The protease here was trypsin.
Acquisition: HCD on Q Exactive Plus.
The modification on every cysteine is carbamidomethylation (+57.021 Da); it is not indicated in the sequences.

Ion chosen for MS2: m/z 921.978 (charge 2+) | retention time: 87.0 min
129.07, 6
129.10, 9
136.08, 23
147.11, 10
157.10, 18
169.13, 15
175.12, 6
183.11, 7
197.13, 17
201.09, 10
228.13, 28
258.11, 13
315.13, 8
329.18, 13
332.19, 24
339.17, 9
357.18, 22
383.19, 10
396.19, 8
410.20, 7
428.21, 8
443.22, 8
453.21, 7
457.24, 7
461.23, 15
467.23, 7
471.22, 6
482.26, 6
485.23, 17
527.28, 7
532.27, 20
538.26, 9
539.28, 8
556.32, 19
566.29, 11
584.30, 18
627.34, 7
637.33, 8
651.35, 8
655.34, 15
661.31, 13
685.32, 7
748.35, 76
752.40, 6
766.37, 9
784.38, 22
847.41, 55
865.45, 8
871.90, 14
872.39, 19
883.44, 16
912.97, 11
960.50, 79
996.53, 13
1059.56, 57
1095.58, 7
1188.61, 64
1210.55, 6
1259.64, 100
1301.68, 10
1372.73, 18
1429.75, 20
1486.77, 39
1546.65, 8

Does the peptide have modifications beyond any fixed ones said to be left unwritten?
No.

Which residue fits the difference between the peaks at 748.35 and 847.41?
The spacing of 99.06 matches valine (V), whose residue mass is 99.07.

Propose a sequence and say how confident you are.
VGAEGGLAEVLVSEAEGQK
Confidence in the match: high, 99%

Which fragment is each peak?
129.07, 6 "internal-GA"
129.10, 9 "a2"
136.08, 23 "unknown"
147.11, 10 "y1"
157.10, 18 "b2"
169.13, 15 "unknown"
175.12, 6 "unknown"
183.11, 7 "unknown"
197.13, 17 "unknown"
201.09, 10 "internal-AE"
228.13, 28 "b3"
258.11, 13 "internal-GAE"
315.13, 8 "internal-EGQ"
329.18, 13 "a4"
332.19, 24 "y3"
339.17, 9 "b4-H2O"
357.18, 22 "b4"
383.19, 10 "unknown"
396.19, 8 "b5-H2O"
410.20, 7 "unknown"
428.21, 8 "unknown"
443.22, 8 "y4-H2O"
453.21, 7 "b6-H2O"
457.24, 7 "unknown"
461.23, 15 "y4"
467.23, 7 "unknown"
471.22, 6 "b6"
482.26, 6 "unknown"
485.23, 17 "unknown"
527.28, 7 "unknown"
532.27, 20 "y5"
538.26, 9 "unknown"
539.28, 8 "unknown"
556.32, 19 "unknown"
566.29, 11 "b7-H2O"
584.30, 18 "b7"
627.34, 7 "a8"
637.33, 8 "b8-H2O"
651.35, 8 "unknown"
655.34, 15 "b8"
661.31, 13 "y6"
685.32, 7 "unknown"
748.35, 76 "y7"
752.40, 6 "unknown"
766.37, 9 "b9-H2O"
784.38, 22 "b9"
847.41, 55 "y8"
865.45, 8 "b10-H2O"
871.90, 14 "unknown"
872.39, 19 "unknown"
883.44, 16 "b10"
912.97, 11 "prec-H2O++"
960.50, 79 "y9"
996.53, 13 "b11"
1059.56, 57 "y10"
1095.58, 7 "unknown"
1188.61, 64 "y11"
1210.55, 6 "unknown"
1259.64, 100 "y12"
1301.68, 10 "unknown"
1372.73, 18 "y13"
1429.75, 20 "y14"
1486.77, 39 "y15"
1546.65, 8 "unknown"

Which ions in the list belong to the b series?
b2, b3, b4, b6, b7, b8, b9, b10 and b11.